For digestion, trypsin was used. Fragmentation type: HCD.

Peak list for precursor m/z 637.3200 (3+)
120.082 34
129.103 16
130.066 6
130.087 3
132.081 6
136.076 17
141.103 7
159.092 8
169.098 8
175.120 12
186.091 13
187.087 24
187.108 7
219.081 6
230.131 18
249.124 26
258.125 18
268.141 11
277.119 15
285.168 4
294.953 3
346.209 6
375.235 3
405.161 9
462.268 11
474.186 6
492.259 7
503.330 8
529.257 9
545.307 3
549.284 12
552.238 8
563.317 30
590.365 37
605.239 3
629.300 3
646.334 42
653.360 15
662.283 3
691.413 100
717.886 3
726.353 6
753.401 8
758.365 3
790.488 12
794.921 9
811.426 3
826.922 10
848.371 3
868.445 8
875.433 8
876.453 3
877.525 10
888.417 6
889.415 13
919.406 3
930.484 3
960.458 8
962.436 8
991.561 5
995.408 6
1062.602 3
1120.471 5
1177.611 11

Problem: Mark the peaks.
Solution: 503.330 [y4], 590.365 [y5], 691.413 [y6], 346.209 [y6^2], 790.488 [y7], 877.525 [y8], 991.561 [y9], 1062.602 [y10], 1177.611 [y11], 653.360 [y12^2], 717.886 [y13^2], 753.401 [y14^2], 826.922 [y15^2], 258.125 [b2], 405.161 [b3], 605.239 [b5], 848.371 [b7], 919.406 [b8], 1120.471 [b10], 129.103 [y1-H2O], 130.087 [y1-NH3], 794.921 [y15-CH4SO^2], 552.238 [b10-NH3^2], 230.131 [a2], 169.098 [int(SV-H2O)], 187.108 [int(SV)], 219.081 [int(M[Oxidation]A)], 159.092 [W immonium]

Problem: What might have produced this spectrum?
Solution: AWM[Oxidation]AEKDANSVTSSLRK
Conf.: very strong
Runners-up: -

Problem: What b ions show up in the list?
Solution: b2, b3, b5, b7, b8 and b10.

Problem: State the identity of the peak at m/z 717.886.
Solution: The ion y13^2 gives the peak at m/z 717.886; it corresponds to the last 13 residues (EKDANSVTSSLRK), charge 2+.

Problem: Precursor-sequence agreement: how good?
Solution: Using the theoretical m/z of 637.3194, one obtains an error of +0.9 ppm.